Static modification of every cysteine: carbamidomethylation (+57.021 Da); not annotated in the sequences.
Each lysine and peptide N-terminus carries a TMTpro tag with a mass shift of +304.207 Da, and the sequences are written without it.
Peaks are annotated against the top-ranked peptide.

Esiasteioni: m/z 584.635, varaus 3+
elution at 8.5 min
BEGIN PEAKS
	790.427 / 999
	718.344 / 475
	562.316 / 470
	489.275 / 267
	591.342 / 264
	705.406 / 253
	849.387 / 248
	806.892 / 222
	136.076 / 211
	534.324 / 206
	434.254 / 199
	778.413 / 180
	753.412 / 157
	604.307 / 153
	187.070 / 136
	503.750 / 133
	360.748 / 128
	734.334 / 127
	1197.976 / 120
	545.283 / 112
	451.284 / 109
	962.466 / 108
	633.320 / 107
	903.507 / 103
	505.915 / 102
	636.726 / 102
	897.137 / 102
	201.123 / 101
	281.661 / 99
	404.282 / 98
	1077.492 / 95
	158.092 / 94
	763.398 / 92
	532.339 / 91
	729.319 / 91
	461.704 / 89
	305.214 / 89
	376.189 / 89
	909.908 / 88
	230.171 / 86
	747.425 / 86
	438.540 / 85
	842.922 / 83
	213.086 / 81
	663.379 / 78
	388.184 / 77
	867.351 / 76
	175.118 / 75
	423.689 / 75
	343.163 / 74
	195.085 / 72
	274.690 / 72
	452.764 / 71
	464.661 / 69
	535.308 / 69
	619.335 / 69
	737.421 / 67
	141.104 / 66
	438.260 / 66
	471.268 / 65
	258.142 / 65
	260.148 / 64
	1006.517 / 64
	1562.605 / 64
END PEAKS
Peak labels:
175.118 → y1
376.189 → y3
489.275 → y4
604.307 → y5
718.344 → y6
849.387 → y7
962.466 → y8
1077.492 → y9
434.254 → b1
562.316 → b2
790.427 → b4
903.507 → b5
158.092 → y1-NH3
471.268 → y4-H2O
545.283 → b2-NH3
534.324 → a2
201.123 → int. LS
305.214 → whole tag
Match: EQLDIMNDLSNR [0.99]
Modifications: only the fixed ones | Theoretical neutral mass: 1750.8844 Da | Share of listed intensity explained: 45% | Bond coverage: 10 of 11 | Stretches of unproven order: S10-N11
Probable second peptide in the scan: VAGMDVELTVEER, charge 3, m/z 584.64; its peaks: b3 532.339, y5 633.320, b4 663.379, b7 1006.517

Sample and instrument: The sample was sourced from Homo sapiens. The sample: run type: fraction series; material: spinal cord tissue; extract: high-pH reversed-phase peptide fraction; fraction: 57. The digest was prepared with trypsin. Instrument: Orbitrap Astral (fragmentation by HCD).